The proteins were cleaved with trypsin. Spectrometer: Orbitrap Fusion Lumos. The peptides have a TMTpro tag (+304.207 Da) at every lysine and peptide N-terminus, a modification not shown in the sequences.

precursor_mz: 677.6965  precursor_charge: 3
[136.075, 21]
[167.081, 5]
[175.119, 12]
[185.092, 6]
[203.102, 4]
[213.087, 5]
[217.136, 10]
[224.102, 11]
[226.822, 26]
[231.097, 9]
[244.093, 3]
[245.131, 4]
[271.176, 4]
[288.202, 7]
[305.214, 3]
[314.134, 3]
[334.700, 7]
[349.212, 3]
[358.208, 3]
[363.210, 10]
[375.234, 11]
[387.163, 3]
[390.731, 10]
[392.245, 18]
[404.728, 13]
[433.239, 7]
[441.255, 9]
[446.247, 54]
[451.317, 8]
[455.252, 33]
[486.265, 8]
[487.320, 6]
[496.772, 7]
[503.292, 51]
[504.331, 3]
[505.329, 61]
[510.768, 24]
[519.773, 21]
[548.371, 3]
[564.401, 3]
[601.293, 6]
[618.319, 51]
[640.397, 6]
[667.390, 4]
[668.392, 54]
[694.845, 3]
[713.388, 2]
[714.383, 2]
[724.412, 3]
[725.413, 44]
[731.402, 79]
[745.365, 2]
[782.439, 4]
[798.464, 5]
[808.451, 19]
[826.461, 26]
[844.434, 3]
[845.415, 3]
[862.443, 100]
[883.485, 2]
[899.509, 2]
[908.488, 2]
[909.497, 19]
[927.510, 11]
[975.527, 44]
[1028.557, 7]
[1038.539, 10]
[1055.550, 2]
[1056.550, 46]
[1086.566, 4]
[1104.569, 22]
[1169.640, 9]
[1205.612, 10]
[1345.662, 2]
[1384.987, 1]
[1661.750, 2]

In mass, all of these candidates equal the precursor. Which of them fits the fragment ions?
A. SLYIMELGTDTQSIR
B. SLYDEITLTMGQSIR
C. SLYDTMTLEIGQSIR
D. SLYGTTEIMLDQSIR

SLYGTTEIMLDQSIR, labeled D.

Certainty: confident, 99%
Peak identities: [(175.119, "y_1"), (288.202, "y_2"), (375.234, "y_3"), (503.292, "y_4"), (618.319, "y_5"), (731.402, "y_6"), (862.443, "y_7"), (975.527, "y_8"), (1104.569, "y_9"), (1205.612, "y_10"), (392.245, "b_1"), (505.329, "b_2"), (668.392, "b_3"), (725.413, "b_4"), (826.461, "b_5"), (927.510, "b_6"), (1056.550, "b_7"), (1169.640, "b_8"), (271.176, "y_2-NH3"), (358.208, "y_3-NH3"), (486.265, "y_4-NH3"), (601.293, "y_5-NH3"), (713.388, "y_6-H2O"), (714.383, "y_6-NH3"), (844.434, "y_7-H2O"), (845.415, "y_7-NH3"), (1086.566, "y_9-H2O"), (487.320, "b_2-H2O"), (808.451, "b_5-H2O"), (909.497, "b_6-H2O"), (1038.539, "b_7-H2O"), (640.397, "a_3"), (798.464, "a_5"), (899.509, "a_6"), (1028.557, "a_7"), (185.092, "internal-TT-H2O"), (203.102, "internal-TT"), (213.087, "internal-TE-H2O"), (217.136, "internal-IM-CO"), (231.097, "internal-TE"), (244.093, "internal-DQ"), (245.131, "internal-IM"), (136.075, "imm(Y)"), (305.214, "intact tag")]